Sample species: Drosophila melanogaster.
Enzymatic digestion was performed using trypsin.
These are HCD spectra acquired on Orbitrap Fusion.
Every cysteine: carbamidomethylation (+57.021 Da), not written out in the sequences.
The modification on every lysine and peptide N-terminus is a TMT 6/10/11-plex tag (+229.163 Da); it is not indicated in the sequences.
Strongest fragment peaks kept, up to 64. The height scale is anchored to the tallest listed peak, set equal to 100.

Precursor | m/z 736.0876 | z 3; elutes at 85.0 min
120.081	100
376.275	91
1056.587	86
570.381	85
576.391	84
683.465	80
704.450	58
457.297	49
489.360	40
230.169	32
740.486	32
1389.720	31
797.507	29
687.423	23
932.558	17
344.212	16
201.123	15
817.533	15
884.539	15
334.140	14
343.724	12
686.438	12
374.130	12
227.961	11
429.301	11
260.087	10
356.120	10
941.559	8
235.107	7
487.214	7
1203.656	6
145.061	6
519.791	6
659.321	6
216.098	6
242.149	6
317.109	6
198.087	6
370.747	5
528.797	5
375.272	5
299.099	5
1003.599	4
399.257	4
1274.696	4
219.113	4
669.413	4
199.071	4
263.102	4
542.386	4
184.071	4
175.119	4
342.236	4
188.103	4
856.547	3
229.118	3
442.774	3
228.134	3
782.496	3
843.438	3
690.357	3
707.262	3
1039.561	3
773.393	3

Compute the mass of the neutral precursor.
The neutral mass is 2205.241 Da, from (m/z − 1.00728) × 3.

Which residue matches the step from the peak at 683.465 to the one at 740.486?
Gap: 57.021 | Match: glycine (G) | Residue mass: 57.021

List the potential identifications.
#1 NILLGGSGDFADIQSIK (confident)

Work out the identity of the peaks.
- y1, 376.275
- y2, 489.360
- y3, 576.391
- y4, 704.450
- y5, 817.533
- y6, 932.558
- y7, 1003.599
- b1, 344.212
- b2, 457.297
- b3, 570.381
- b4, 683.465
- b5, 740.486
- b6, 797.507
- b7, 884.539
- b8, 941.559
- b9, 1056.587
- b10, 1203.656
- b11, 1274.696
- b12, 1389.720
- y4-H2O, 686.438
- y4-NH3, 687.423
- y4-H2O(2+), 343.724
- b9-NH3, 1039.561
- a2, 429.301
- a3, 542.386
- a7, 856.547
- int(GS), 145.061
- int(QS-CO), 188.103
- int(QS-H2O), 198.087
- int(SI), 201.123
- int(QS), 216.098
- int(FA), 219.113
- int(LGG), 228.134
- int(DI), 229.118
- int(DF-CO), 235.107
- int(IQ), 242.149
- int(SGD), 260.087
- int(DF), 263.102
- int(GSGD), 317.109
- int(DFA), 334.140
- imm(F), 120.081
- cleaved tag, 230.169

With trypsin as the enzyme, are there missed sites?
The peptide contains none.

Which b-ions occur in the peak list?
b1, b2, b3, b4, b5, b6, b7, b8, b9, b10, b11 and b12.